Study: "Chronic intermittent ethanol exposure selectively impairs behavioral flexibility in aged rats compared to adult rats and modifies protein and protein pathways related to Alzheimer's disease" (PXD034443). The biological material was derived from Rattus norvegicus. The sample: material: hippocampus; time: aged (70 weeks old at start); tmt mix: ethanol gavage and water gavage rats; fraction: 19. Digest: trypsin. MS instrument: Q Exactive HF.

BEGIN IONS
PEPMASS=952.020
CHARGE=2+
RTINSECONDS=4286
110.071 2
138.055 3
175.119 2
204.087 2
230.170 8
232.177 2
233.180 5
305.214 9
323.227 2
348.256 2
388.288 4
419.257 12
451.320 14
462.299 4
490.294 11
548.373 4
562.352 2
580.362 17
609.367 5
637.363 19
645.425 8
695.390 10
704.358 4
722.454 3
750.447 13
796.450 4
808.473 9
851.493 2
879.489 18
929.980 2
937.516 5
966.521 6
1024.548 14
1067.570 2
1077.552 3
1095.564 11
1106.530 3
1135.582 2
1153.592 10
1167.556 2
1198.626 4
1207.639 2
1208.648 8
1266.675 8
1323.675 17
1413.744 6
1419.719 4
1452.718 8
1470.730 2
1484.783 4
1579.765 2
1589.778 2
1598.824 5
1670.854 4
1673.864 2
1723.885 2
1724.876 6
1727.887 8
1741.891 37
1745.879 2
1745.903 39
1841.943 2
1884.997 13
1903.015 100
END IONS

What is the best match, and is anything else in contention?
(tmtpro)-NAFLESELDEK(tmtpro) [0.99]

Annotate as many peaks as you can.
451.32 -> y1, 580.36 -> y2, 695.39 -> y3, 808.47 -> y4, 937.52 -> y5, 1024.55 -> y6, 1153.59 -> y7, 1266.68 -> y8, 1413.74 -> y9, 1484.78 -> y10, 419.26 -> b1, 490.29 -> b2, 637.36 -> b3, 750.45 -> b4, 879.49 -> b5, 966.52 -> b6, 1095.56 -> b7, 1208.65 -> b8, 1323.68 -> b9, 1452.72 -> b10, 562.35 -> y2-18, 1135.58 -> y7-18, 1077.55 -> b7-18, 462.30 -> a2, 609.37 -> a3, 722.45 -> a4, 851.49 -> a5, 1067.57 -> a7, 305.21 -> tag ion